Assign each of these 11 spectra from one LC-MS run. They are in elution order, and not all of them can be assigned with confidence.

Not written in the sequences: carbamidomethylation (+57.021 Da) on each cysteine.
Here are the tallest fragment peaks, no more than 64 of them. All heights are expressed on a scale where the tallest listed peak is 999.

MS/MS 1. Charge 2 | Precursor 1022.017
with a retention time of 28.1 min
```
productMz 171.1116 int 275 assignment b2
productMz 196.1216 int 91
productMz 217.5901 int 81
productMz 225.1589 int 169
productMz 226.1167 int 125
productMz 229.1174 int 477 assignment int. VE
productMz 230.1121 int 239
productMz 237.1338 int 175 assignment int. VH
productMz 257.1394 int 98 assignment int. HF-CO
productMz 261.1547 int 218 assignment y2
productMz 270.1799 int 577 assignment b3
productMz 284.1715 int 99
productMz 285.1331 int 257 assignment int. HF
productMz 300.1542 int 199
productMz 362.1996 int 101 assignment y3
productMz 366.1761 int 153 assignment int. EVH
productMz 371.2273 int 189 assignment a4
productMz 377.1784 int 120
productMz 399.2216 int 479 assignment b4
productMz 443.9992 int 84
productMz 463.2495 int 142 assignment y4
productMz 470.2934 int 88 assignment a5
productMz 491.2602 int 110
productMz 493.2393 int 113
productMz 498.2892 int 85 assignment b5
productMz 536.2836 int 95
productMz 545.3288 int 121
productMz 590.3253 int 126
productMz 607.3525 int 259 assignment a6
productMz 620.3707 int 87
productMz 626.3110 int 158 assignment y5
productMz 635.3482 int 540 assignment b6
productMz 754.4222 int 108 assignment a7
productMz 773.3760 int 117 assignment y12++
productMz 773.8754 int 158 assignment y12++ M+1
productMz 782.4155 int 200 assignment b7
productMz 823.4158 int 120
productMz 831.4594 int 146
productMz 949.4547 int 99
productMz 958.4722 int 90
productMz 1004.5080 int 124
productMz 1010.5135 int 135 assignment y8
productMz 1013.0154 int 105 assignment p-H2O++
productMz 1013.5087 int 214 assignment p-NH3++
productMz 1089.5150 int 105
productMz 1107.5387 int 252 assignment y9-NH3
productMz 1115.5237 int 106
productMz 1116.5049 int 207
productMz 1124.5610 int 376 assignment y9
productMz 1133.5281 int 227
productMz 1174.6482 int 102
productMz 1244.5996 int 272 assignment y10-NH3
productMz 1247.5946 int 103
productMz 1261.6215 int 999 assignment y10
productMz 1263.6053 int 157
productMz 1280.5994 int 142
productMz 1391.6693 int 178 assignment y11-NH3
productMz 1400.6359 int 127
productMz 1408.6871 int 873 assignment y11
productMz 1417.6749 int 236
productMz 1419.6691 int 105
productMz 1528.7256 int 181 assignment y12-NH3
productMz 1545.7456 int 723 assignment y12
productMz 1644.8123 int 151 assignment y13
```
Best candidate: GLVEVHFHNLRDYTTNK, very strong

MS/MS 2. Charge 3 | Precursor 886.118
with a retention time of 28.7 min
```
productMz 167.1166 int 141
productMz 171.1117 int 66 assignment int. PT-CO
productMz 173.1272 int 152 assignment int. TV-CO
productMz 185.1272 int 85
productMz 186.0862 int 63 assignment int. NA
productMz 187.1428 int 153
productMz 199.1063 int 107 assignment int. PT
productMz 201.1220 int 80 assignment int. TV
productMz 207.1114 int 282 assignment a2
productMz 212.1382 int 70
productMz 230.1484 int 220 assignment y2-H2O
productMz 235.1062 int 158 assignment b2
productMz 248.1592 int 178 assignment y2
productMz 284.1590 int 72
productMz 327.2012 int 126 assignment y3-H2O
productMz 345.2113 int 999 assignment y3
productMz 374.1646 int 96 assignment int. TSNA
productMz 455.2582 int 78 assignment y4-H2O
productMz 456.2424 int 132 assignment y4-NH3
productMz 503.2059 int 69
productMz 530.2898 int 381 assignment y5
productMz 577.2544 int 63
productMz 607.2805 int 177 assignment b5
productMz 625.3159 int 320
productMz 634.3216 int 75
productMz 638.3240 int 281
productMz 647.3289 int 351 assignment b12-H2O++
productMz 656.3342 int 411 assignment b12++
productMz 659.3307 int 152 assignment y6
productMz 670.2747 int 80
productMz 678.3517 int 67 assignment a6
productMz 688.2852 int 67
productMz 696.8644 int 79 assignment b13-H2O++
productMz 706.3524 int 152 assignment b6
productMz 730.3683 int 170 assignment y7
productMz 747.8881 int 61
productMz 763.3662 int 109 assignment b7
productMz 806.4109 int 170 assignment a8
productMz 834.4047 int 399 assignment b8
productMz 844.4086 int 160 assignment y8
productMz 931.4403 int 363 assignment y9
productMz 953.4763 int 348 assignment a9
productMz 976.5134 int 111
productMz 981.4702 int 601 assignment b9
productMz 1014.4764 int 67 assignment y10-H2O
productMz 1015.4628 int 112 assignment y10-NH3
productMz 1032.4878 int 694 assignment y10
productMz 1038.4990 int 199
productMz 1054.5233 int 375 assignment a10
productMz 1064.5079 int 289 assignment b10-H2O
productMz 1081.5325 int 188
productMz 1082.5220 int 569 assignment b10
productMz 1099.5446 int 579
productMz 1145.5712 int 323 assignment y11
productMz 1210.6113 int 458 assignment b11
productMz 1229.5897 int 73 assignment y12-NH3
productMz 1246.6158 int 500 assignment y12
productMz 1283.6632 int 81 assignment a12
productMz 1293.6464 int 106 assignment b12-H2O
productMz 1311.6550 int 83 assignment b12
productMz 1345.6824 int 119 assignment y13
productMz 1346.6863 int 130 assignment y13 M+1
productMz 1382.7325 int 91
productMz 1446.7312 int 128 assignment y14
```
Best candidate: YATDRVGAFTKTVTITSNAEGQPTK, very strong

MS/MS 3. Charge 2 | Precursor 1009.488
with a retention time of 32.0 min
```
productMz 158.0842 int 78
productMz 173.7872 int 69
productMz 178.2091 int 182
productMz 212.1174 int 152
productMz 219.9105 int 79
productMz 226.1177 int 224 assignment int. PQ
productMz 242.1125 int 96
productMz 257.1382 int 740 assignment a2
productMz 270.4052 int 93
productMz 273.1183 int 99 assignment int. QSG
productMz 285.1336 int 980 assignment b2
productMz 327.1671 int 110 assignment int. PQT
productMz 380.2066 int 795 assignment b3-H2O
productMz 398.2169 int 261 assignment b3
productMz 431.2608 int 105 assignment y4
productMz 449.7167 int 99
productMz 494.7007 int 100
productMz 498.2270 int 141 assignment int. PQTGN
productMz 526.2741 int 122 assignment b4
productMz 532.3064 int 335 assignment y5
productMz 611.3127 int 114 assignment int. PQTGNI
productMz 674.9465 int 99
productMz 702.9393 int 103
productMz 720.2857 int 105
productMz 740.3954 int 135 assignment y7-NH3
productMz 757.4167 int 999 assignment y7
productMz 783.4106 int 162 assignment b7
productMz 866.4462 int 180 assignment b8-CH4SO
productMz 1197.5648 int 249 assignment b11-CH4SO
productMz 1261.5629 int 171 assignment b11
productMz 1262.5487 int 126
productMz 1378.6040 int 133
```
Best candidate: HFLQSGLM(ox)AMEPQTGNIK, weak; else HFLQSGLMAM(ox)EPQTGNIK, very weak

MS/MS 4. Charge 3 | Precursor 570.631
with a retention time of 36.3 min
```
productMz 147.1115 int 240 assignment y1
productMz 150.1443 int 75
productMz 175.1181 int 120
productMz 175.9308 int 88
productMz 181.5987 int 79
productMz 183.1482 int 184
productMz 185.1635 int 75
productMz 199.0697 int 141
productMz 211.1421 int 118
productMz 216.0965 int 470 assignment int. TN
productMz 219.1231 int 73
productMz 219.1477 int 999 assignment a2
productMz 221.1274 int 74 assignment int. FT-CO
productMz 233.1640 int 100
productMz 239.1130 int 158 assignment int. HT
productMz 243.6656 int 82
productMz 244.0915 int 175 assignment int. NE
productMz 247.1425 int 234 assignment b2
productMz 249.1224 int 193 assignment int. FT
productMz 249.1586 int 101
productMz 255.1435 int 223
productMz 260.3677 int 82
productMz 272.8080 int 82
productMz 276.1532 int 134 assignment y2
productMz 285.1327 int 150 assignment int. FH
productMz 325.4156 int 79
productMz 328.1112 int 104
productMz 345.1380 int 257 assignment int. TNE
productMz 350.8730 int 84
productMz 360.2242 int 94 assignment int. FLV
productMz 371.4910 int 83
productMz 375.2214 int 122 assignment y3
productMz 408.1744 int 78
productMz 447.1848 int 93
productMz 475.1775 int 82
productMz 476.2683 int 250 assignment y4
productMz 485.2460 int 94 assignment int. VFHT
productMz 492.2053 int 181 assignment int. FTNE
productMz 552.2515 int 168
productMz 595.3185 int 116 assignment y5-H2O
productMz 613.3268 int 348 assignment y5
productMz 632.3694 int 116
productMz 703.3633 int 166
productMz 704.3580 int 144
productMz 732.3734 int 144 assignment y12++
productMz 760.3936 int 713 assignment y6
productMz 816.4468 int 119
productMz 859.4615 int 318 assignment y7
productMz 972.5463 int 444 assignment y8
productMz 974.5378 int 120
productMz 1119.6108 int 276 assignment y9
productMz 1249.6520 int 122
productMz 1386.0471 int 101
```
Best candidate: VFTNEFLVFHTVEK, very strong

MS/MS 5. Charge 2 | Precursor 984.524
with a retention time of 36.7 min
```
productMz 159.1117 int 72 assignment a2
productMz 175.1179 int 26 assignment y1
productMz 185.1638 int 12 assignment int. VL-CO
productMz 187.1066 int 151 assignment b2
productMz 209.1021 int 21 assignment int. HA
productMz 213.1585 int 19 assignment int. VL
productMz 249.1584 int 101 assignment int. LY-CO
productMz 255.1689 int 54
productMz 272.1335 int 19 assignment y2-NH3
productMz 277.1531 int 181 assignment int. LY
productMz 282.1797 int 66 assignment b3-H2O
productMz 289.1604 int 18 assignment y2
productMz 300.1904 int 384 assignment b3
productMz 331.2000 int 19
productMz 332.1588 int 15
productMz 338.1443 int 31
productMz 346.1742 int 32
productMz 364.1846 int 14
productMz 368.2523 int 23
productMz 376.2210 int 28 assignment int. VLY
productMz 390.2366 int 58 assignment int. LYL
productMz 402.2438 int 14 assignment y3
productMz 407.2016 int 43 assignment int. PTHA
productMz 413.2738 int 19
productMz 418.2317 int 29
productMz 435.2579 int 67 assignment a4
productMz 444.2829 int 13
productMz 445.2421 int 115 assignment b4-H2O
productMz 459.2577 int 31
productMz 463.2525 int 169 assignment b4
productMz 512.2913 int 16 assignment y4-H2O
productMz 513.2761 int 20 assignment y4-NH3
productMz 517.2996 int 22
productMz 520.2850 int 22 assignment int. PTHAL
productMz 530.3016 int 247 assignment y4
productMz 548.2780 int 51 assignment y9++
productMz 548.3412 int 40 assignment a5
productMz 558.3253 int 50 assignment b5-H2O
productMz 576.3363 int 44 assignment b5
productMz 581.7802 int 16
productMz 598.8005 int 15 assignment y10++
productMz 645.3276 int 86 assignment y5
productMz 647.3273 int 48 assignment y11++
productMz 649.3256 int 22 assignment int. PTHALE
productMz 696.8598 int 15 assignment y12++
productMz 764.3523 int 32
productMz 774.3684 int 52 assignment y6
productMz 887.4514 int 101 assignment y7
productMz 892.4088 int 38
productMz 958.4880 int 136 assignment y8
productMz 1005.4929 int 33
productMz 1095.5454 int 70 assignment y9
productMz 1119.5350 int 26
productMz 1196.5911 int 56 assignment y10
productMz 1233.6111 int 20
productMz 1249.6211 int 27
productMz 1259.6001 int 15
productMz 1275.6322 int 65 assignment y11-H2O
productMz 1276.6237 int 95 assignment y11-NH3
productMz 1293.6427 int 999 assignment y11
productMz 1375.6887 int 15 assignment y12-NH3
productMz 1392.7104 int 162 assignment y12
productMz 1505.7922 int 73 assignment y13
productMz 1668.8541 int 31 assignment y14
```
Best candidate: SVLYLVPTHALEDQINR, very strong

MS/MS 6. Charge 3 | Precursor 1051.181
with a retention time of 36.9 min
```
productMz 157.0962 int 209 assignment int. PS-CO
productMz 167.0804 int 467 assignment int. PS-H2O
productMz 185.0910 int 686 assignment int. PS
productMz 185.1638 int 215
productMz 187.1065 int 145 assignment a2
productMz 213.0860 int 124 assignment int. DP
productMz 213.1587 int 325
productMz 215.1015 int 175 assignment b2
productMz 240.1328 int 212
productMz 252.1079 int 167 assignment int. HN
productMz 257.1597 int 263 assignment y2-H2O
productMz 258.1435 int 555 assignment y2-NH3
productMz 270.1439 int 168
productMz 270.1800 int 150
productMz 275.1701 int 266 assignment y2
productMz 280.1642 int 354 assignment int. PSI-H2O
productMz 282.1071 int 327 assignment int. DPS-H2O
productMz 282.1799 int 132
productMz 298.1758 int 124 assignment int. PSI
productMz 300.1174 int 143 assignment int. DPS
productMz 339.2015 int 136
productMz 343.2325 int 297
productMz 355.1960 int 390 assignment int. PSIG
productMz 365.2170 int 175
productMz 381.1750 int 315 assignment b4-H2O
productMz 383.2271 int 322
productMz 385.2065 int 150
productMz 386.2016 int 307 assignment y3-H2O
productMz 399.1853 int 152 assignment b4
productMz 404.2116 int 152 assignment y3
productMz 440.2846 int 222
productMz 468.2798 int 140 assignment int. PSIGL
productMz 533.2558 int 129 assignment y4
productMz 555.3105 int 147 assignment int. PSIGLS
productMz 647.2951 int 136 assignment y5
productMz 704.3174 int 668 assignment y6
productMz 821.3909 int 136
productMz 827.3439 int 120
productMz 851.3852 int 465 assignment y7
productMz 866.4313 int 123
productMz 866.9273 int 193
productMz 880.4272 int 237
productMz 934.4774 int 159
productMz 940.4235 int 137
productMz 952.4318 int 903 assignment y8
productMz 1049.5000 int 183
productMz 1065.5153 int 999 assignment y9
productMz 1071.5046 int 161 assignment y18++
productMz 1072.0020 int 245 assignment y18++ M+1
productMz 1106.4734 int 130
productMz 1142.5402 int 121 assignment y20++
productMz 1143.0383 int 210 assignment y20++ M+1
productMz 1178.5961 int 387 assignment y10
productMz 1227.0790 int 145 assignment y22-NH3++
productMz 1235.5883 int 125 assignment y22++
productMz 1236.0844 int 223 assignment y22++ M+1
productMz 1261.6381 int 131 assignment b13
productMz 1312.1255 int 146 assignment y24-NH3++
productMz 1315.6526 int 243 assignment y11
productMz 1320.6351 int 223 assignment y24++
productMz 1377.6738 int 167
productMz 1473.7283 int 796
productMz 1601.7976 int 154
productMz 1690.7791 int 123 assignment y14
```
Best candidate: VDPSIGLSVAAHNSLCTNHILTFGNEEQK, very strong

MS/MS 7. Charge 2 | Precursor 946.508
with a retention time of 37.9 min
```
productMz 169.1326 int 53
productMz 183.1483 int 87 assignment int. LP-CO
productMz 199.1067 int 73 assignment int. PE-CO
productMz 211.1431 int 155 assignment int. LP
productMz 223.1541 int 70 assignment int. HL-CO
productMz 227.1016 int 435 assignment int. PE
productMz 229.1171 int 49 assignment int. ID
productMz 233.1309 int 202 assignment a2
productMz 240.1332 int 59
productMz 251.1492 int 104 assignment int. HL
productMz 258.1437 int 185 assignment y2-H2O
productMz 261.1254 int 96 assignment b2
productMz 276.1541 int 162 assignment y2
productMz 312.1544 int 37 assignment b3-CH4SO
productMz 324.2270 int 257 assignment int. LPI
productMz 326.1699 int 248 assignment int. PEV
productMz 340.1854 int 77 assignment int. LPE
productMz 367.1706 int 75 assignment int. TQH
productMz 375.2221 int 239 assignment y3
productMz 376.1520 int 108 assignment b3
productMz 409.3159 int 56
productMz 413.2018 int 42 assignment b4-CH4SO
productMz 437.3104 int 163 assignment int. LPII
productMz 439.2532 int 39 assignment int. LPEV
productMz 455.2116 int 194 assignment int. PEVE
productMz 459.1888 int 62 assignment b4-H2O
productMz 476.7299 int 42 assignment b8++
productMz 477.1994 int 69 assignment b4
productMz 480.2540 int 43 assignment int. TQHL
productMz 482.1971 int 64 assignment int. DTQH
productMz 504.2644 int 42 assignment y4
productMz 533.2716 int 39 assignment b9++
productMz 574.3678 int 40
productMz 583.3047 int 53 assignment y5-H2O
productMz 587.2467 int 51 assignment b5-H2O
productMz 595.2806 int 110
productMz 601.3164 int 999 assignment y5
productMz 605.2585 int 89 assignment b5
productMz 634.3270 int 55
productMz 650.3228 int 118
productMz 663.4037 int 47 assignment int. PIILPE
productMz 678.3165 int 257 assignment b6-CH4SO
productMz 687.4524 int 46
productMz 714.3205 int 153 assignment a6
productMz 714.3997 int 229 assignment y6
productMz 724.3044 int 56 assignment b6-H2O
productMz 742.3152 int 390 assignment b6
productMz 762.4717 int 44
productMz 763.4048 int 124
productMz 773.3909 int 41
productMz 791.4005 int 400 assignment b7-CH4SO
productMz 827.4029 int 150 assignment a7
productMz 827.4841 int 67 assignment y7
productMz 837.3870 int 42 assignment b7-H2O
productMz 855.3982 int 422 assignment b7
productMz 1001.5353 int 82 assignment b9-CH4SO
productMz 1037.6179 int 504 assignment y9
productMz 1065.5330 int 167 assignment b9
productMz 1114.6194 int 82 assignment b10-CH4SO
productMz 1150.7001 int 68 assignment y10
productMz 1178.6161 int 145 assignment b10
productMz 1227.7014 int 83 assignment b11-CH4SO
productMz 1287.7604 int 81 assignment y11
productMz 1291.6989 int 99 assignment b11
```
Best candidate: M(ox)IDTQHLPIILPEVEK, very strong

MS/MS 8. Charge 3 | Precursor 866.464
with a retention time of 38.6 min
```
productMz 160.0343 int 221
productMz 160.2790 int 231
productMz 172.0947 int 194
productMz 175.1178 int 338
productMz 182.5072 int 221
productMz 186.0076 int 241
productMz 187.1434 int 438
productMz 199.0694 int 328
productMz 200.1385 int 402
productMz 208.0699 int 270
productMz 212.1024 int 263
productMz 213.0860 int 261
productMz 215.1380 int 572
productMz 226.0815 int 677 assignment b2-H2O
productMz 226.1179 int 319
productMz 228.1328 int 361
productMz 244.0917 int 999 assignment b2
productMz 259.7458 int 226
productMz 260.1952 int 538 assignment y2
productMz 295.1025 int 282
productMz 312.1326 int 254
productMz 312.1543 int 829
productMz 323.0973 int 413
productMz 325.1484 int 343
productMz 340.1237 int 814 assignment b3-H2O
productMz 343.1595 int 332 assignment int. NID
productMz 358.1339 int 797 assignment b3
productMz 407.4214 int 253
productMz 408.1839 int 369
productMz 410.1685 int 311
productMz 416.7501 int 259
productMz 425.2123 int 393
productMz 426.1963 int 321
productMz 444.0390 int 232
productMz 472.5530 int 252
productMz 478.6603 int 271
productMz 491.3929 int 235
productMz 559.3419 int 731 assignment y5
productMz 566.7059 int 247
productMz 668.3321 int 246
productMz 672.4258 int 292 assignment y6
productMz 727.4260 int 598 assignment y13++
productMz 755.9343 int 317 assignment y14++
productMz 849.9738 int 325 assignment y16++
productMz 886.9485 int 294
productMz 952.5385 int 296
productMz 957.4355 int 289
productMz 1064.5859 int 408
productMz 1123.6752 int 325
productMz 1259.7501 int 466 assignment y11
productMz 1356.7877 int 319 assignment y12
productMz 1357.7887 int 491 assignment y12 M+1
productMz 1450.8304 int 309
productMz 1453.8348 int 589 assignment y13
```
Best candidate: ENNIDTIVTSGPPHSLHLIGLELK, strong

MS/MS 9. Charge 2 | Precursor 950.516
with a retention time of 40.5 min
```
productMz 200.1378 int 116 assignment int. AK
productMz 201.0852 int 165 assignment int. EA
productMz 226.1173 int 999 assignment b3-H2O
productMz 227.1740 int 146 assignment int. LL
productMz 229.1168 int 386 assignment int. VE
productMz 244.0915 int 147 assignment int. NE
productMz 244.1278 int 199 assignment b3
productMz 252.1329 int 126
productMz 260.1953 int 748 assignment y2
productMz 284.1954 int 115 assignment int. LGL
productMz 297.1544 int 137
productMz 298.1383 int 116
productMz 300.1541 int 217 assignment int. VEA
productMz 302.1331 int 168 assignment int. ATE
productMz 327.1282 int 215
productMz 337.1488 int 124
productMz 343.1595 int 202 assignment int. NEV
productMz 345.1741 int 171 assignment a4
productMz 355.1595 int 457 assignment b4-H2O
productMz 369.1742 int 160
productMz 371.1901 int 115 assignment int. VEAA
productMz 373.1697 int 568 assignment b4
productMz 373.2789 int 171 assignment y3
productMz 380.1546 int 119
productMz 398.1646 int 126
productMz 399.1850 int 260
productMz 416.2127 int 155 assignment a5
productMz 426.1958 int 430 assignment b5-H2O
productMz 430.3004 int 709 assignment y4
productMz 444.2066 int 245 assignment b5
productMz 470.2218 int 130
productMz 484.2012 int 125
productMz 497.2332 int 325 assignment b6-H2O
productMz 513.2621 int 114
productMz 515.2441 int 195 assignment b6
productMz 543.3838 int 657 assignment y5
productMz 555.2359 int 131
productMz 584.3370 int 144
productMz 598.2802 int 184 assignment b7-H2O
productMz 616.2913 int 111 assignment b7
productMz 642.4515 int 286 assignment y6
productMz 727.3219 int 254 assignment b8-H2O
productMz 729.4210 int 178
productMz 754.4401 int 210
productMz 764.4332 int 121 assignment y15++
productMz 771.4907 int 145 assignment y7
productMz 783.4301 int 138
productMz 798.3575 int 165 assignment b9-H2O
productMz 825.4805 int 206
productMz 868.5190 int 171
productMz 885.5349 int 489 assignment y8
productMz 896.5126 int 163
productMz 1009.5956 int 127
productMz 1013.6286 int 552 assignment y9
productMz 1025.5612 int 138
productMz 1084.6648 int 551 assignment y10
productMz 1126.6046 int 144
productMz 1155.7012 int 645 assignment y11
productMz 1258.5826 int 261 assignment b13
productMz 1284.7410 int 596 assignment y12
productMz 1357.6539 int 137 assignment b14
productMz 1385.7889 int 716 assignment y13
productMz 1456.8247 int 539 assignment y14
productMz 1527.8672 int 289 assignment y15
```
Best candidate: GSVEAATEAAKNEVLGLLK, very strong

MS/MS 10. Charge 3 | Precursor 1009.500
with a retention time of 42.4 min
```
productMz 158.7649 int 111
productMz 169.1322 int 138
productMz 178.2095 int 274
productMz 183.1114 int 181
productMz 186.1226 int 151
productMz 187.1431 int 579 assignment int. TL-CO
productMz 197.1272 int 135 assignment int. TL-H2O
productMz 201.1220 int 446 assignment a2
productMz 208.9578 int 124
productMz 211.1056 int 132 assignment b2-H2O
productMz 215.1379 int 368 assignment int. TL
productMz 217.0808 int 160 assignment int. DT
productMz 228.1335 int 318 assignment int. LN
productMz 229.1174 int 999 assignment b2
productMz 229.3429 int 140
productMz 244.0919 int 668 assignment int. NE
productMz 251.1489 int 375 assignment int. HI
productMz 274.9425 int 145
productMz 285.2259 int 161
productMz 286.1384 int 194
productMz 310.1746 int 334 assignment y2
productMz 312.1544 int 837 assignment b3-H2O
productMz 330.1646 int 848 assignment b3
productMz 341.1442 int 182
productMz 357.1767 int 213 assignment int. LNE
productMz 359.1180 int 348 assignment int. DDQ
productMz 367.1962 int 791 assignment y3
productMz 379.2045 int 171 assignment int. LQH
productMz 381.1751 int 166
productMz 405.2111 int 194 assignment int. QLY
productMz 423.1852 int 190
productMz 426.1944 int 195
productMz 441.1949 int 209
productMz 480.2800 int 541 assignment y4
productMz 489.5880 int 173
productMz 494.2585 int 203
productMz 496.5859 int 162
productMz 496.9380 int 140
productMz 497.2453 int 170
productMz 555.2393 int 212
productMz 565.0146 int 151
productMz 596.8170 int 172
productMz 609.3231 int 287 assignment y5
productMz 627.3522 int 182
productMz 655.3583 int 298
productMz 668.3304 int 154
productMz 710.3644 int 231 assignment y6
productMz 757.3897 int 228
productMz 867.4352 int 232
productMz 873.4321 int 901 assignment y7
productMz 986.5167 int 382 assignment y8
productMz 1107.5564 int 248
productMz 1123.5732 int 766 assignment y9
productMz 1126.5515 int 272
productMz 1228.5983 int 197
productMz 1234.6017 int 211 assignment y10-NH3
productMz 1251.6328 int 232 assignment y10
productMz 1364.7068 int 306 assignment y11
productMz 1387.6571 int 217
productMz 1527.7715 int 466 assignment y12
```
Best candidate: IDTLNEQTLDDQLYLQHIYTEIGYK, very strong

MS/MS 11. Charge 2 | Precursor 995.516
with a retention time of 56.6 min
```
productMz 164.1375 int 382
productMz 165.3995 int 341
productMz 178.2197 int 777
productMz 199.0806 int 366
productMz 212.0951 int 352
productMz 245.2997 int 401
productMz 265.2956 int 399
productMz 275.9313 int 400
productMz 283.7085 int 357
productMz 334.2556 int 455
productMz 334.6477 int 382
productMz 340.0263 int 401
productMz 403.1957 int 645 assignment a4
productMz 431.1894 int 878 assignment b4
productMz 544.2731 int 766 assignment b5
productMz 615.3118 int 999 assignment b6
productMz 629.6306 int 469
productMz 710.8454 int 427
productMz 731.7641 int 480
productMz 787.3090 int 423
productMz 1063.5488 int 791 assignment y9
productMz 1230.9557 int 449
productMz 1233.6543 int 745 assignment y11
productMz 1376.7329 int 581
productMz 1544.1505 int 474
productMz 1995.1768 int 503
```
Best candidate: (pyro)-QVGYLAAAGLYALANNIER, strong

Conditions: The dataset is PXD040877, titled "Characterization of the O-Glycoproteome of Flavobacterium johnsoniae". The sample material stems from Flavobacterium johnsoniae UW101. Recorded for this sample: strain: UW101; material: soluble fraction; extract: SDS-PAGE gel bands, trypsin digest. Proteins were digested with trypsin. Instrument: Orbitrap Fusion Lumos.